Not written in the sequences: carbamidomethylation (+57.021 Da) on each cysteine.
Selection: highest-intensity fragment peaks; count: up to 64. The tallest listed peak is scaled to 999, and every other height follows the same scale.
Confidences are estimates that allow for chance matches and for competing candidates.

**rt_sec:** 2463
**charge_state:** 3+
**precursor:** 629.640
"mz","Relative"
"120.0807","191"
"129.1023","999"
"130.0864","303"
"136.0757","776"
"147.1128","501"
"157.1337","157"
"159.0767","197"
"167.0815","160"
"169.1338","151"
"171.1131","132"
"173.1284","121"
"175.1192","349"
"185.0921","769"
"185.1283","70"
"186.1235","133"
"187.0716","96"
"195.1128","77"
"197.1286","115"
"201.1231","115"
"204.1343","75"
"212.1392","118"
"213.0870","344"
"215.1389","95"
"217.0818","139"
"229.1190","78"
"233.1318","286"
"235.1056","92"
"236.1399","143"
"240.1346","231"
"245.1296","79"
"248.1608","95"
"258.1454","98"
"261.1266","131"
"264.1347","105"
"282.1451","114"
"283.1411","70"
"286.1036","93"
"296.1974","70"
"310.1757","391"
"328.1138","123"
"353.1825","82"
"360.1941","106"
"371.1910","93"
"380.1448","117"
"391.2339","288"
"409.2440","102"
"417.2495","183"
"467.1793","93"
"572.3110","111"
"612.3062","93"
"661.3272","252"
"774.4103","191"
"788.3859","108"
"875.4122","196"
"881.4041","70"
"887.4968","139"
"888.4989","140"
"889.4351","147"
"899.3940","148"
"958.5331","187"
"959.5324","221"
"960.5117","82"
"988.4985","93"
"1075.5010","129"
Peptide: [+26.0157]-DADGKEKEISSEYVYK [85%]
Calculated mass: 1885.8945 Da
Taxon: Treponema denticola
Neutral mass: 1885.898 Da
Stretches of unproven order: D1-A2, G4-E8, S11-E12
Annotated peaks: y1-H2O (129.1023); y1-NH3 (130.0864); immonium Y (136.0757); y1 (147.1128); a2 (185.0921); b2 (213.0870); y2 (310.1757); b3 (328.1138); internal-SEY (380.1448); y3-H2O (391.2339); y3 (409.2440); internal-SSEY (467.1793); y4 (572.3110); y6 (788.3859); y7 (875.4122); b8-H2O (881.4041); y8 (988.4985)

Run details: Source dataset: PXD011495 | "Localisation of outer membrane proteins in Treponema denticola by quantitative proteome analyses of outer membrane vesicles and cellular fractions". Sample from Treponema denticola ATCC 35405. Experimental condition: strain: ATCC 35405. Proteolysis: trypsin. Run on Q Exactive.